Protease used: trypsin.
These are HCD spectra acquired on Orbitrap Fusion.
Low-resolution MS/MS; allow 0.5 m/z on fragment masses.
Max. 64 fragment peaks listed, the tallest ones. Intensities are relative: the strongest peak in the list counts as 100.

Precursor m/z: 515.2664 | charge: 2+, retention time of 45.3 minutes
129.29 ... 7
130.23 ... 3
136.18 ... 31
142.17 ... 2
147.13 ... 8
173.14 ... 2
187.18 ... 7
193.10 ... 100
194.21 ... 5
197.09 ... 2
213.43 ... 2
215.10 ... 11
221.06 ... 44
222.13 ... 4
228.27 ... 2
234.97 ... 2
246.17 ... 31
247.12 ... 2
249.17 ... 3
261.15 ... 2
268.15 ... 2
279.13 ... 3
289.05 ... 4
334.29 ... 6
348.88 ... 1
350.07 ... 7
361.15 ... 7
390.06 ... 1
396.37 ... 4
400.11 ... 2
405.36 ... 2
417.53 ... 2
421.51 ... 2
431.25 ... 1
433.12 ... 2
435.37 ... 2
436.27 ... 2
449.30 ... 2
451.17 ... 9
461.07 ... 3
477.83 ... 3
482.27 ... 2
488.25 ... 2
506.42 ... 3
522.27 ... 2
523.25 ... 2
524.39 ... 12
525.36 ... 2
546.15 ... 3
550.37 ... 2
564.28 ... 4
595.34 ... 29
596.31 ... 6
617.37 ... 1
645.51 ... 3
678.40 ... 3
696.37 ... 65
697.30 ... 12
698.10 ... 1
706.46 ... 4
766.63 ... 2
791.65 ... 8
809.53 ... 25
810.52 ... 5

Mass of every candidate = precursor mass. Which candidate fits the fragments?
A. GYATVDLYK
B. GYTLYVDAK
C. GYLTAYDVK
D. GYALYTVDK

Option: C; peptide: GYLTAYDVK. Matching b and y ions: 4 for A, 7 for B, 13 for C and 5 for D.

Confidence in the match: high
Peaks accounted for: 136.18 [immonium Y], 147.13 [y1], 193.10 [a2], 221.06 [b2], 246.17 [y2], 334.29 [b3], 361.15 [y3], 488.25 [b5-H2O], 524.39 [y4], 525.36 [y4 M+1], 595.34 [y5], 596.31 [y5 M+1], 678.40 [y6-H2O], 696.37 [y6], 697.30 [y6 M+1], 809.53 [y7], 810.52 [y7 M+1]